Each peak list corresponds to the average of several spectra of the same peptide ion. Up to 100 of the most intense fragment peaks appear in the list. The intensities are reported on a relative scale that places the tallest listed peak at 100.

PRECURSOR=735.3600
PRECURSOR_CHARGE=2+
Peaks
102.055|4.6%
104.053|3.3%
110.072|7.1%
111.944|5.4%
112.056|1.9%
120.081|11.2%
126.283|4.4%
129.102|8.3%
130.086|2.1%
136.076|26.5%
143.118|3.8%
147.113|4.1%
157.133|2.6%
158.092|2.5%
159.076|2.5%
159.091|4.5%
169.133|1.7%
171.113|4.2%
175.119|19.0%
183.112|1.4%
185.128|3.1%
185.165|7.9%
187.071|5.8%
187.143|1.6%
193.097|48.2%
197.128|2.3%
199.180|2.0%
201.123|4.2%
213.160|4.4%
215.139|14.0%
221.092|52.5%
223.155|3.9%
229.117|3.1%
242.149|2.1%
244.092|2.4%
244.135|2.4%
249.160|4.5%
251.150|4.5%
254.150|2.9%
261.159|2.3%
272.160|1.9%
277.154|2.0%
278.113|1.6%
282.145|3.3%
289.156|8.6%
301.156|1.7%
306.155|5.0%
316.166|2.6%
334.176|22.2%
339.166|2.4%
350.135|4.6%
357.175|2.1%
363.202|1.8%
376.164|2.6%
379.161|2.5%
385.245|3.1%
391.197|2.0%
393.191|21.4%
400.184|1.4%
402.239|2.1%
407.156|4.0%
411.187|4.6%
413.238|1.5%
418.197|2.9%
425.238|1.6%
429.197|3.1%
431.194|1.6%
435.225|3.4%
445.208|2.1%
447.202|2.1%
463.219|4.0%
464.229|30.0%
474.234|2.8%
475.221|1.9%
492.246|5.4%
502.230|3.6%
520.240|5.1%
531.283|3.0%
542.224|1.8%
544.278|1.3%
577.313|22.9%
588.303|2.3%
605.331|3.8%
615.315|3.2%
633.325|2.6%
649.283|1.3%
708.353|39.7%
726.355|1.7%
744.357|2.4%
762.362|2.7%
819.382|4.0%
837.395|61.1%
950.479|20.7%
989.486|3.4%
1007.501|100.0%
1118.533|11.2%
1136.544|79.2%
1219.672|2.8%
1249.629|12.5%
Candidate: GYIEGLEMLASMR (99%)
Modifications: none | Formula: C63H104N16O20S2 | Monoisotopic mass: 1468.7054 Da | Matched intensity: 79% | Cleavages seen: 10 of 12 | Source protein: Glutamate-pyruvate aminotransferase AlaA (alaA, P0A959) | Location: 263-275 | Residues the ladder does not order: G1-Y2, S11-M12
Marked peaks: y9 at 1007.501, y10 at 1136.544, y7 at 837.395, b2 at 221.092, a2 at 193.097, y6 at 708.353, y4 at 464.229, immonium Y at 136.076, y5 at 577.313, b3 at 334.176, y3 at 393.191, y8 at 950.479, y1 at 175.119, y11 at 1249.629, y10-H2O at 1118.533, internal-EG at 187.071, a5 at 492.246, b5 at 520.240, immonium E at 102.055, internal-YI-CO at 249.160, internal-GL at 171.113, y7-H2O at 819.382, b4 at 463.219, internal-GL-CO at 143.118, a6 at 605.331, b5-H2O at 502.230, y9-H2O at 989.486, a4 at 435.225, immonium M at 104.053, b6-H2O at 615.315, internal-LA at 185.128, internal-EGLE at 429.197, internal-LAS-H2O at 254.150, b7 at 762.362, y3-NH3 at 376.164, internal-LA-CO at 157.133, b6 at 633.325, b3-H2O at 316.166, internal-AS at 159.076, y1-NH3 at 158.092, b7-H2O at 744.357, y4-NH3 at 447.202, b4-H2O at 445.208, internal-YI at 277.154, internal-LAS at 272.160, prec-H2O^2 at 726.355, internal-GLEM at 431.194, internal-IEGL at 413.238

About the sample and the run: The biological source of the sample is Escherichia coli. Frag. method: HCD.